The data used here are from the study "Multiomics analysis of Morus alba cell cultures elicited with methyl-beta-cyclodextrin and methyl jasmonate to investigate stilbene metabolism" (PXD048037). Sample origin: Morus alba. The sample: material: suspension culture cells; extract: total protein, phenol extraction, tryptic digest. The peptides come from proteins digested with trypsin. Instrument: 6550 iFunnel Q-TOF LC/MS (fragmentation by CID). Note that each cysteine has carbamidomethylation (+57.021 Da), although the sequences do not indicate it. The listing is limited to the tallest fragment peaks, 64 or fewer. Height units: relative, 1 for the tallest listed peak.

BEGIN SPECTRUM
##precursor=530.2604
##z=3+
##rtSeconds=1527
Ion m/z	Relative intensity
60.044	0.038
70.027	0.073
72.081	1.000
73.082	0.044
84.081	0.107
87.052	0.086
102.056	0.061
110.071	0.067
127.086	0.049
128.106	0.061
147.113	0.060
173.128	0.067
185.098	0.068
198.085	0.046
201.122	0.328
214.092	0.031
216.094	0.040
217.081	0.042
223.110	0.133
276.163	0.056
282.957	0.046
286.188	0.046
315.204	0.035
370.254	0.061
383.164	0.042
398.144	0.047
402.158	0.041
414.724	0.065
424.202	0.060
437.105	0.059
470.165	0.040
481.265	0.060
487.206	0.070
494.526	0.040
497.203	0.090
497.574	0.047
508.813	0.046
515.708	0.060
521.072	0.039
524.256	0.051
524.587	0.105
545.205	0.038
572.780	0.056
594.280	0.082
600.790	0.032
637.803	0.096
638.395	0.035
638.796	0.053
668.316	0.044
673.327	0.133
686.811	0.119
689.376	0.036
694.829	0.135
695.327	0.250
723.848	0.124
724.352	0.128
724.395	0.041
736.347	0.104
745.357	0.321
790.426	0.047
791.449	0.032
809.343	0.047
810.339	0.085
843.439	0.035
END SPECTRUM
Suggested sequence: VTNSEHMTELK[Carbamyl]EK
How sure: 55%
Runners-up: VTNSEHMTELKEK[Carbamyl] - 35%
The fragments leave the site open.
Assigned peaks, taking the likeliest candidate: 60.04 -> S immonium, 72.08 -> V immonium, 84.08 -> K-NH3 immonium, 102.06 -> E immonium, 110.07 -> H immonium, 147.11 -> y1, 173.13 -> a2, 201.12 -> b2, 217.08 -> int(SE), 398.14 -> int(EHM), 524.26 -> parent-H2O³⁺, 524.59 -> parent-NH3³⁺, 594.28 -> y9²⁺, 637.80 -> y10²⁺, 689.38 -> y5, 694.83 -> y11²⁺, 736.35 -> y12-H2O²⁺, 745.36 -> y12²⁺, 790.43 -> y6